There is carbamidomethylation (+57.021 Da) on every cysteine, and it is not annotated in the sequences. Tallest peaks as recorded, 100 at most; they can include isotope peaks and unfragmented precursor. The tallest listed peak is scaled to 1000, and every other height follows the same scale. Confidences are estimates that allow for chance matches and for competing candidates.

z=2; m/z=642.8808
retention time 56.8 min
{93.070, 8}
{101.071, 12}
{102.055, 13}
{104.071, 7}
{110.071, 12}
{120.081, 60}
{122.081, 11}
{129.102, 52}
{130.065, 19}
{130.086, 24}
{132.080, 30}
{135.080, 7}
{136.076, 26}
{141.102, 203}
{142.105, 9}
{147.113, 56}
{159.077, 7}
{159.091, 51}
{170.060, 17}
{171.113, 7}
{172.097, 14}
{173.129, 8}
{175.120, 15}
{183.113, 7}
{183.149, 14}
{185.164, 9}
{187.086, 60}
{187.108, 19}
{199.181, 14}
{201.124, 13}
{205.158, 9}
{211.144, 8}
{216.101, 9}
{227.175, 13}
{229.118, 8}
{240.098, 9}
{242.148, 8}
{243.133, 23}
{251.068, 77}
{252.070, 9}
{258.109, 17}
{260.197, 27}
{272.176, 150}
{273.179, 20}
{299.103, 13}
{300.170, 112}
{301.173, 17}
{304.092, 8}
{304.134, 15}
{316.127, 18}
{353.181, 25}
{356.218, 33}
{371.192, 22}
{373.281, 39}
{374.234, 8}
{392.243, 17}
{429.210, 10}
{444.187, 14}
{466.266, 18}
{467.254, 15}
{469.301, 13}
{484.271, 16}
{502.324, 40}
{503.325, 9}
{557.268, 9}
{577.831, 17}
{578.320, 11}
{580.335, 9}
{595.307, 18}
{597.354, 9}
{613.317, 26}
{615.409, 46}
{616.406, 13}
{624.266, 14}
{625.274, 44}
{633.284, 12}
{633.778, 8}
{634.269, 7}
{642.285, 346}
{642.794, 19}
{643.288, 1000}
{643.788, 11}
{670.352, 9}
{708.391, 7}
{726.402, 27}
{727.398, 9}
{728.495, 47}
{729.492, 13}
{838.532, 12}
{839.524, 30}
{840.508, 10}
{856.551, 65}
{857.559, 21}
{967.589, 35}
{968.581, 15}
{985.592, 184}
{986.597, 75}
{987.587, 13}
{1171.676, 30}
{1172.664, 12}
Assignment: LWEQLLELLK, probability 99%
Mods: none; Formula: C62H101N13O16; Precursor error: -1.5 ppm; Share of listed intensity explained: 37%; Measured neutral mass: 1283.747 Da; Order not fixed by the main ion series: none
Matched peaks:
101.071  imm. Q
102.055  imm. E
129.102  y1-H2O
130.086  y1-NH3
147.113  y1
159.091  imm. W
199.181  int(LL-CO)
227.175  int(LL)
240.098  int(EQ-H2O)
242.148  int(QL)
243.133  int(LE)
258.109  int(EQ)
260.197  y2
272.176  a2
273.179  a2 isotope
300.170  b2
301.173  b2 isotope
316.127  int(WE)
353.181  int(EQL-H2O)
356.218  int(LLE)
371.192  int(EQL)
373.281  y3
429.210  b3
444.187  int(WEQ)
469.301  int(LLEL)
502.324  y4
503.325  y4 isotope
557.268  b4
577.831  y9-NH3 2+
615.409  y5
670.352  b5
728.495  y6
729.492  y6 isotope
838.532  y7-H2O
839.524  y7-NH3
856.551  y7
857.559  y7 isotope
967.589  y8-H2O
985.592  y8
986.597  y8 isotope
1171.676  y9

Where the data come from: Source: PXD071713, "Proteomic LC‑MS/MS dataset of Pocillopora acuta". Origin (species): Pocillopora acuta. Digested with trypsin. Precursors were fragmented using HCD; instrument: Q Exactive HF.